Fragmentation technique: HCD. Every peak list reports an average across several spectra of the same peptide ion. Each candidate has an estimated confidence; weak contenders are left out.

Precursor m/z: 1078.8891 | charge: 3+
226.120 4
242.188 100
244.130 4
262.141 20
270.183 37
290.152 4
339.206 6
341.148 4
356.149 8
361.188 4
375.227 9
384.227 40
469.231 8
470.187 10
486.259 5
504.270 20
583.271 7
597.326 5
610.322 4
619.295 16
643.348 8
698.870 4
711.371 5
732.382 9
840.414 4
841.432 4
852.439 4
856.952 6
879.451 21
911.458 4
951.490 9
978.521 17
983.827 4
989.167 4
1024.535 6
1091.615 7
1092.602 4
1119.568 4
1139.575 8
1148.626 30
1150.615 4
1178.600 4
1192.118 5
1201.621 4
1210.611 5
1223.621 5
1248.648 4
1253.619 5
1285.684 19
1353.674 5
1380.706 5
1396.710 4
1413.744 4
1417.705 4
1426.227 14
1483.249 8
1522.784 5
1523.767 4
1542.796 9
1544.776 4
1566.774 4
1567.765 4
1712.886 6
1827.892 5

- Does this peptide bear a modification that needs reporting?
  Yes, this peptide carries carbamidomethylation on the N-terminus.

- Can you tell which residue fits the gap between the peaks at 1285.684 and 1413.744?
  The step is 128.060; glutamine (Q) has residue mass 128.059 and matches it.

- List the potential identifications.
  [Carbamidomethyl]-LVNPEELKQDAIDAVEQHGIVFIDEIDK
Reliability: 99%

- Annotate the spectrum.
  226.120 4 unknown
242.188 100 a(2)
244.130 4 y(2)-H2O
262.141 20 y(2)
270.183 37 b(2)
290.152 4 unknown
339.206 6 unknown
341.148 4 internal NPE
356.149 8 internal PEE
361.188 4 unknown
375.227 9 y(3)
384.227 40 b(3)
469.231 8 internal PEEL
470.187 10 internal NPEE
486.259 5 y(4)-H2O
504.270 20 y(4)
583.271 7 unknown
597.326 5 internal PEELK
610.322 4 b(5)
619.295 16 y(5)
643.348 8 y(11)++
698.870 4 y(12)-NH3++
711.371 5 unknown
732.382 9 y(6)
840.414 4 unknown
841.432 4 unknown
852.439 4 unknown
856.952 6 y(15)++
879.451 21 y(7)
911.458 4 unknown
951.490 9 unknown
978.521 17 y(8)
983.827 4 unknown
989.167 4 y(26)+++
1024.535 6 unknown
1091.615 7 y(9)
1092.602 4 y(9) M+1
1119.568 4 y(20)-NH3++
1139.575 8 unknown
1148.626 30 y(10)
1150.615 4 unknown
1178.600 4 unknown
1192.118 5 y(21)++
1201.621 4 unknown
1210.611 5 unknown
1223.621 5 b(10)
1248.648 4 y(22)++
1253.619 5 unknown
1285.684 19 y(11)
1353.674 5 unknown
1380.706 5 unknown
1396.710 4 y(12)-NH3
1413.744 4 y(12)
1417.705 4 y(25)-NH3++
1426.227 14 y(25)++
1483.249 8 y(26)++
1522.784 5 b(13)
1523.767 4 y(27)-H2O++
1542.796 9 y(13)
1544.776 4 b(27)++
1566.774 4 unknown
1567.765 4 unknown
1712.886 6 y(15)
1827.892 5 unknown